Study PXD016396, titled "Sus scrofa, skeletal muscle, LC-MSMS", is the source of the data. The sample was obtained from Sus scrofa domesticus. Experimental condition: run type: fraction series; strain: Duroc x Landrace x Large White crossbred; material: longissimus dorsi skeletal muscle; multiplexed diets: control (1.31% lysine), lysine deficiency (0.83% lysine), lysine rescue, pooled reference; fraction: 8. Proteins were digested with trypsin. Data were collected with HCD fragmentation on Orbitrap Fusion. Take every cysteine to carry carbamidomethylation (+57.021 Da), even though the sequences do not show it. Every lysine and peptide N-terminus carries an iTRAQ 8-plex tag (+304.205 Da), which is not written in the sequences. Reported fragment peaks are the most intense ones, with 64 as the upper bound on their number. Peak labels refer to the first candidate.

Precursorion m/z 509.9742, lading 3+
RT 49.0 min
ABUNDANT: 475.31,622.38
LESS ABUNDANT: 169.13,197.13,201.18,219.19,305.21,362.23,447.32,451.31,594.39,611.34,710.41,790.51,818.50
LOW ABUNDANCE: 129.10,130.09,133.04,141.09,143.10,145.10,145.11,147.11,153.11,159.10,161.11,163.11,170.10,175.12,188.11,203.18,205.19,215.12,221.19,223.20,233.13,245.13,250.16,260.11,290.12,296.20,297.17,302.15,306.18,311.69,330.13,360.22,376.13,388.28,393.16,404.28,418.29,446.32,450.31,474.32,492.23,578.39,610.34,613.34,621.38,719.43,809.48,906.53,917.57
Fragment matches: 133.04 is imm(C(cam)); 169.13 is internal PV-CO; 197.13 is internal PV; 245.13 is internal FP; 260.11 is internal VC; 296.20 is internal PVV; 306.18 is y2(2+); 362.23 is b1; 447.32 is a2; 451.31 is y1; 475.31 is b2; 594.39 is a3; 611.34 is y2; 622.38 is b3; 710.41 is y3; 719.43 is b4; 790.51 is a5; 809.48 is y4; 818.50 is b5; 906.53 is y5; 917.57 is b6
Likeliest peptide: GIFPVVCK
Conf.: 0.99
PTMs: only the fixed ones
Elemental formula: C57[13C]14H118N16[15N]2O16S
Precursor mass error: -6.3 ppm
Intensity explained: 73%
Bonds covered: 7 of 7
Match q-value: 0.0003
Protein match: Pyruvate kinase (PKM, A0A0B8S031)
Residues: 468-475
Taxon: Sus scrofa
Neutral mass: 1526.901 Da